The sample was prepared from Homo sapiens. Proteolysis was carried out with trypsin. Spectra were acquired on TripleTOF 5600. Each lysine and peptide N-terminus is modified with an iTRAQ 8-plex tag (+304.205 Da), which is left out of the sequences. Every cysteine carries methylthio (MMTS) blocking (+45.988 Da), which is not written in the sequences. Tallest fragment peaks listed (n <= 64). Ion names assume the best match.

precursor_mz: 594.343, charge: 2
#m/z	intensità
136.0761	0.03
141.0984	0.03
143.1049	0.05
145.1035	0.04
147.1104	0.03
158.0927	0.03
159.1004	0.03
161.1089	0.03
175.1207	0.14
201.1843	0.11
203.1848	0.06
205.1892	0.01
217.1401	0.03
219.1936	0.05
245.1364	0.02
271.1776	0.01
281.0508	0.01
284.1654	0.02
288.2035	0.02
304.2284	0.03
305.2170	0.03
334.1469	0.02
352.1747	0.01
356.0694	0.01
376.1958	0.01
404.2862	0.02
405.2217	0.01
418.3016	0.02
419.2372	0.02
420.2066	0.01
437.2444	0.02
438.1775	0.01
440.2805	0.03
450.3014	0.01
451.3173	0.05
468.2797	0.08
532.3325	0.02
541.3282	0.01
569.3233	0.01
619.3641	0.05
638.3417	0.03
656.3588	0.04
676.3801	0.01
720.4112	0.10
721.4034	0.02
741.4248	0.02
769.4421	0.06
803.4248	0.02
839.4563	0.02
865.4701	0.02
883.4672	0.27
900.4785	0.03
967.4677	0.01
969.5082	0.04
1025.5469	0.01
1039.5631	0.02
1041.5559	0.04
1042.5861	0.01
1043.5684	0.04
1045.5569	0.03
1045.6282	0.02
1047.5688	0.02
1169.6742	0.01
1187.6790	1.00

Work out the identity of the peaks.
136.0761 immonium Y, 158.0927 y1-NH3, 175.1207 y1, 271.1776 y2-NH3, 288.2035 y2, 419.2372 y3, 440.2805 a1, 468.2797 b1, 532.3325 y4, 541.3282 a2, 569.3233 b2, 619.3641 y5, 638.3417 b3-H2O, 656.3588 b3, 720.4112 y6, 769.4421 b4, 900.4785 b5, 1187.6790 precursor

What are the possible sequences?
#1 YTSLMLR (firm)

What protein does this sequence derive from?
WD repeat-containing protein 1 (WDR1, O75083), residues 390 to 396.

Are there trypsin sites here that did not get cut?
No, none.